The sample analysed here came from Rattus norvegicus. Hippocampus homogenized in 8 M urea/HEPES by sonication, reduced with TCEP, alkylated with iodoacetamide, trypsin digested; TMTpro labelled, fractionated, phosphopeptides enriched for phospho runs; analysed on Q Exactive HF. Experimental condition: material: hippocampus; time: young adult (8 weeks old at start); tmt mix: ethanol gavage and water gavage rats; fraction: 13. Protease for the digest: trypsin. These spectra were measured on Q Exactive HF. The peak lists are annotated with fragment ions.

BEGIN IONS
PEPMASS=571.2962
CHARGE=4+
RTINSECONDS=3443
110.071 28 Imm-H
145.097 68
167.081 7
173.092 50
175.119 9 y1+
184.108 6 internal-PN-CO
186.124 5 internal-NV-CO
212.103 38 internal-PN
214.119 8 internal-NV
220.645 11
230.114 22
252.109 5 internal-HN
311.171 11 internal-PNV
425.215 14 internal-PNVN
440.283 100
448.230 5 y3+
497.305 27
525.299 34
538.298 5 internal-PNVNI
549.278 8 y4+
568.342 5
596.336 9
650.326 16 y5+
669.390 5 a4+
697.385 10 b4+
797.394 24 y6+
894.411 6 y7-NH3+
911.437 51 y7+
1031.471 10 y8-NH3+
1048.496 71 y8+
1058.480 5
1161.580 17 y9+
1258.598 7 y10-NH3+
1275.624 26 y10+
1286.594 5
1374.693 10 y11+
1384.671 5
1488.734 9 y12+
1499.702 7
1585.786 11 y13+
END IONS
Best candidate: (tmtpro)-TAGYPNVNIHNFTTSWR
How sure: firm
Modified residues: a TMTpro tag on the N-terminus
Chemical formula: C97[13C]7H153N27[15N]2O29
Cleavages seen: 12 of 16
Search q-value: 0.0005
Precursor neutral mass: 2281.156 Da